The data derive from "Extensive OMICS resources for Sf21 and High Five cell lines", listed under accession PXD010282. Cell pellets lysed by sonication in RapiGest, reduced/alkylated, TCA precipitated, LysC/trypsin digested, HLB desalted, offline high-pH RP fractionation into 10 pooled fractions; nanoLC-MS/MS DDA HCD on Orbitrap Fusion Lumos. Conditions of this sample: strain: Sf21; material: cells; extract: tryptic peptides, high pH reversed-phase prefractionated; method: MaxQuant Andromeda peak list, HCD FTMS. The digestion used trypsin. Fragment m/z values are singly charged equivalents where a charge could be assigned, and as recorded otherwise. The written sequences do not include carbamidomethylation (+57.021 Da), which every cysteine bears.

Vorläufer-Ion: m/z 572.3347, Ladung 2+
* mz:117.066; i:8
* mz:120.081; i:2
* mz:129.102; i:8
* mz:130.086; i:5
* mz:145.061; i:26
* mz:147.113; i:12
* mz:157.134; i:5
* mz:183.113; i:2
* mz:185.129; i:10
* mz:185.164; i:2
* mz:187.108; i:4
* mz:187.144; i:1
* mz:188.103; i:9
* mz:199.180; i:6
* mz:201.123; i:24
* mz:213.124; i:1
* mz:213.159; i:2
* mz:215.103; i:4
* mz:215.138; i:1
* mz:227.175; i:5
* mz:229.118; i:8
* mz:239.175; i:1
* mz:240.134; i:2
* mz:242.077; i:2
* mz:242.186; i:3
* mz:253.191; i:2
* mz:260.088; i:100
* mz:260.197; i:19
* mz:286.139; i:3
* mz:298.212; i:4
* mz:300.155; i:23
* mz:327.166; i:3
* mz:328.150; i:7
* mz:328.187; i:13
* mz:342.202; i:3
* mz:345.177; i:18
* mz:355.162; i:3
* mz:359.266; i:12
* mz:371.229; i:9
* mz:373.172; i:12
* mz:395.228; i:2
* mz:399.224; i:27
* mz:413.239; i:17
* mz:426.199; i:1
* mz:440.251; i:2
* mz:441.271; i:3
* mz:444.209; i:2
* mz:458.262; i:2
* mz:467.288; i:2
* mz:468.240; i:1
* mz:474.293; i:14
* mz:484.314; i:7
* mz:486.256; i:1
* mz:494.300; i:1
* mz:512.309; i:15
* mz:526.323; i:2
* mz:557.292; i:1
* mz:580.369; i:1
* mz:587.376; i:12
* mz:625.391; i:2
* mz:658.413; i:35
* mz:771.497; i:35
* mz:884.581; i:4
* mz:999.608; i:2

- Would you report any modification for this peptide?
  No modifications to list.

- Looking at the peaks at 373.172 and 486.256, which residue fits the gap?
  Here the gap is 113.084, a match for leucine or isoleucine (L/I) with its residue mass of 113.084.

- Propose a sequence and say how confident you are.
  #1 SGDILAIDVLK 0.99

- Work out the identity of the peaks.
  m/z 147.11: y1
m/z 260.20: y2
m/z 359.27: y3
m/z 474.29: y4
m/z 587.38: y5
m/z 658.41: y6
m/z 771.50: y7
m/z 884.58: y8
m/z 999.61: y9
m/z 145.06: b2
m/z 260.09: b3
m/z 373.17: b4
m/z 486.26: b5
m/z 557.29: b6
m/z 129.10: y1-H2O
m/z 130.09: y1-NH3
m/z 242.19: y2-H2O
m/z 242.08: b3-H2O
m/z 355.16: b4-H2O
m/z 117.07: a2
m/z 345.18: a4
m/z 458.26: a5
m/z 157.13: int. LA-CO
m/z 185.13: int. LA
m/z 185.16: int. VL-CO
m/z 187.11: int. DV-CO
m/z 199.18: int. IL-CO
m/z 201.12: int. DI-CO
m/z 213.16: int. VL
m/z 215.10: int. DV
m/z 227.18: int. IL
m/z 229.12: int. DI
m/z 286.14: int. GDI
m/z 298.21: int. ILA
m/z 300.16: int. AID
m/z 328.19: int. IDV
m/z 342.20: int. DIL
m/z 399.22: int. GDIL
m/z 413.24: int. DILA
m/z 441.27: int. IDVL

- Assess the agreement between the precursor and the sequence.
  Referenced to the computed m/z of 572.3346, the error is +0.1 ppm.